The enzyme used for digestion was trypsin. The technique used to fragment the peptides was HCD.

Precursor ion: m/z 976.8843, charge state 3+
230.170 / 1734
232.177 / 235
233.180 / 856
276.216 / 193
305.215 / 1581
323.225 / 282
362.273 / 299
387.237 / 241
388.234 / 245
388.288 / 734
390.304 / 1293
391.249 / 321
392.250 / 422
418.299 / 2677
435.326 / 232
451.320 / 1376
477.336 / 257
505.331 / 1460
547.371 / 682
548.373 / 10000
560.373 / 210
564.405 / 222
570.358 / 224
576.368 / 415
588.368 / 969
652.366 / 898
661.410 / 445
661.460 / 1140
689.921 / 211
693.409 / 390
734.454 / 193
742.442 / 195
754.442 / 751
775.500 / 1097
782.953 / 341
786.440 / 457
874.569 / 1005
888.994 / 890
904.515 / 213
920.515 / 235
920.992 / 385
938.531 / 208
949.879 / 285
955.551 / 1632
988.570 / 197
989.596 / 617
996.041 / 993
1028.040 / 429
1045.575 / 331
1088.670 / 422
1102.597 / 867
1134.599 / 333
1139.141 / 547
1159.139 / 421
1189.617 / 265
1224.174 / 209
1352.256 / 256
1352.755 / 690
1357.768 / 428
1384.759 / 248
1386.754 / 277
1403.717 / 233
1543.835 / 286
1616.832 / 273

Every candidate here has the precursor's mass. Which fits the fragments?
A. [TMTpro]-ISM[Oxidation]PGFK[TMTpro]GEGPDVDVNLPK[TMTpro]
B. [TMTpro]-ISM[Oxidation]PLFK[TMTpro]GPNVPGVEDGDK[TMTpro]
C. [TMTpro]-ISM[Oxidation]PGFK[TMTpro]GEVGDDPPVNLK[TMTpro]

A, [TMTpro]-ISM[Oxidation]PGFK[TMTpro]GEGPDVDVNLPK[TMTpro].

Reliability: 99%
Ions assigned: {"tag ion": 305.215, "a1+": 390.304, "b1+": 418.299, "y1+": 451.320, "a2+": 477.336, "b2+": 505.331, "y2+": 548.373, "b3-CH4SO+": 588.368, "b3+": 652.366, "y3+": 661.460, "b7++": 693.409, "int(PGFK[TMTpro])": 734.454, "b5-CH4SO+": 742.442, "y4+": 775.500, "b9++": 786.440, "y5+": 874.569, "int(PGFK[TMTpro]GE)": 920.515, "b12++": 920.992, "parent-CH4SO+++": 955.551, "y13++": 988.570, "y6+": 989.596, "b14++": 1028.040, "y7+": 1088.670, "b16++": 1134.599, "y16++": 1139.141, "y10+": 1357.768, "y12+": 1543.835}